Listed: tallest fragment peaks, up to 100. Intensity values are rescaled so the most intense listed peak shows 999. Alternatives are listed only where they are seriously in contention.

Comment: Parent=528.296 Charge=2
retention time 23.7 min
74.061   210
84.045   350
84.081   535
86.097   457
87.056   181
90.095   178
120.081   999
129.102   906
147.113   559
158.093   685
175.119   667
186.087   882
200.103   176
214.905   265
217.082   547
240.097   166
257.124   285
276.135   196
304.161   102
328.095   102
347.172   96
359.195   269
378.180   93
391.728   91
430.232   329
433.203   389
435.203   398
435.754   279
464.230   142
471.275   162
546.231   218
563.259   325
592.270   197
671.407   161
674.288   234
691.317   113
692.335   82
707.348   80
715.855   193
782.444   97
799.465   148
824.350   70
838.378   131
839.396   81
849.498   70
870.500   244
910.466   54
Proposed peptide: NAAQLKAPDK
Certainty: confident
Formula: C45H78N14O15
Monoisotopic mass: 1054.5771 Da
Share of listed intensity explained: 51%
Bond coverage: 7 of 9
From protein: Kinetochore protein NDC80 homolog (Ndc80, Q9D0F1)
Interpreted peaks: 84.05 [imm Q-NH3], 84.08 [imm K-NH3], 86.10 [imm L/I], 87.06 [a1+], 129.10 [y1-H2O+], 147.11 [y1+], 158.09 [a2+], 186.09 [b2+], 240.10 [b3-NH3+], 257.12 [b3+], 359.20 [y3+], 391.73 [y7-NH3++], 430.23 [y4+], 435.75 [y8++], 471.28 [y9++], 671.41 [y6+], 782.44 [y7-NH3+], 799.47 [y7+], 870.50 [y8+]

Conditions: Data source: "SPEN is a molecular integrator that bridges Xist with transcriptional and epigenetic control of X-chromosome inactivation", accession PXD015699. The sample derives from Mus musculus. Sample details: material: nuclear extract; extract: GFP-trap immunoprecipitate. Peptides were generated by digestion with trypsin. The instrument in this experiment was Q Exactive HF-X; ions were fragmented by HCD.